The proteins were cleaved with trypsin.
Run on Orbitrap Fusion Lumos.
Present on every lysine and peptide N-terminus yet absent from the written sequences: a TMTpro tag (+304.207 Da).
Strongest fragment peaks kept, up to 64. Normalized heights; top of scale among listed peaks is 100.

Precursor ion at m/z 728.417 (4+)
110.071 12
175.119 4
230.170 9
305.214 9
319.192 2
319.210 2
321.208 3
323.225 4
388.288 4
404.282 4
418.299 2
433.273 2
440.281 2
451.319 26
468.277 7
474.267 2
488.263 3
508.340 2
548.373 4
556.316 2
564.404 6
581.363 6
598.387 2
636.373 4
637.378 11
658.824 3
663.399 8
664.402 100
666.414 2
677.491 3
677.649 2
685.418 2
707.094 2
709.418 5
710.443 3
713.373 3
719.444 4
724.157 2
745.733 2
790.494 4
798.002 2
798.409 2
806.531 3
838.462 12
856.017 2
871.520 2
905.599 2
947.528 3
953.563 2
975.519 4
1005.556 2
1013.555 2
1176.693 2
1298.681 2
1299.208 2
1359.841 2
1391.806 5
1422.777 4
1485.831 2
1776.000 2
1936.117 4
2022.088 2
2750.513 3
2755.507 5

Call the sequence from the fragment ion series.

Converting the precursor at m/z 728.417 (4+) to neutral mass gives 2909.639 Da.

y series, C-terminal end first, starting from the mass of water plus a proton (19.018):
y1 451.319: +432.301 = K(+304.21)
y2 564.404: +113.085 = L/I
y3 677.491: +113.087 = L/I
y4 806.531: +129.040 = E
y5 905.599: +99.068 = V
y 1936.117: +1030.518 = an unresolved gap
Step from the final y ion to the whole peptide (MH+): 974.53 = an unresolved gap

We read the b series from the N-terminus, starting from a proton (1.007):
b1 468.277: +467.270 = Y with the terminal +304.21
b2 581.363: +113.086 = L/I
b3 709.418: +128.055 = Q
b4 838.462: +129.044 = E
b5 975.519: +137.057 = H

From these steps alone: YLQEH[1030.518]VELLK. Any L could be I.

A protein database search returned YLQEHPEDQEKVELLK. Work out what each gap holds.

Gap 1030.518 -> PEDQEK[TMTpro] (1030.526)
Whole peptide: calculated 2909.632 Da, measured 2909.639.

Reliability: 99%
Peak assignments: 110.071 -> H immonium, 305.214 -> cleaved tag, 440.281 -> a_1, 451.319 -> y_1, 468.277 -> b_1, 488.263 -> b_5++, 564.404 -> y_2, 581.363 -> b_2, 658.824 -> b_8++, 677.491 -> y_3, 709.418 -> b_3, 724.157 -> parent-NH3++++, 798.002 -> y_8++, 806.531 -> y_4, 838.462 -> b_4, 905.599 -> y_5, 947.528 -> a_5, 975.519 -> b_5, 1936.117 -> y_11